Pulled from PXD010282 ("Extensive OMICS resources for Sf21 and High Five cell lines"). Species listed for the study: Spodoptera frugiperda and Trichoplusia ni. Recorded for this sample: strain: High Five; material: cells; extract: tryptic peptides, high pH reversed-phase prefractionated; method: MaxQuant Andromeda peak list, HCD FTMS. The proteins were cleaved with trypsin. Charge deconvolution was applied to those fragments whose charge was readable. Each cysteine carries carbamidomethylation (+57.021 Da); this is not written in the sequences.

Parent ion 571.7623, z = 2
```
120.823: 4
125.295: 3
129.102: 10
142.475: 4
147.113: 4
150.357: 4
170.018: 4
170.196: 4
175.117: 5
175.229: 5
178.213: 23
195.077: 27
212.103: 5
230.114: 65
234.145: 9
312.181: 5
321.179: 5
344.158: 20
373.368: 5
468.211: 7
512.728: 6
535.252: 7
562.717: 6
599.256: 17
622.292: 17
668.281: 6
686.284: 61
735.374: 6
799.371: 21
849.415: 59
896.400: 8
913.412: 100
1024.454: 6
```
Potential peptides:
* TQNLSMM[Oxidation]SSK, probability 95%
Molecular formula: C44H79N13O18S2
Monoisotopic mass: 1141.5107 Da
Precursor error: -0.6 ppm
Intensity explained: 80%
Bond coverage: 8 of 9
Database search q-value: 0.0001
Fragment ions:
```
120.823: 4 [none]
125.295: 3 [none]
129.102: 10 [y1-H2O+]
142.475: 4 [none]
147.113: 4 [y1+]
150.357: 4 [none]
170.018: 4 [none]
170.196: 4 [none]
175.117: 5 [none]
175.229: 5 [none]
178.213: 23 [none]
195.077: 27 [none]
212.103: 5 [b2-H2O+]
230.114: 65 [b2+]
234.145: 9 [y2+]
312.181: 5 [none]
321.179: 5 [y3+]
344.158: 20 [b3+]
373.368: 5 [none]
468.211: 7 [y4+]
512.728: 6 [y9-NH3++]
535.252: 7 [y5-CH4SO+]
562.717: 6 [none]
599.256: 17 [y5+]
622.292: 17 [y6-CH4SO+]
668.281: 6 [y6-H2O+]
686.284: 61 [y6+]
735.374: 6 [y7-CH4SO+]
799.371: 21 [y7+]
849.415: 59 [y8-CH4SO+]
896.400: 8 [none]
913.412: 100 [y8+]
1024.454: 6 [y9-NH3+]
```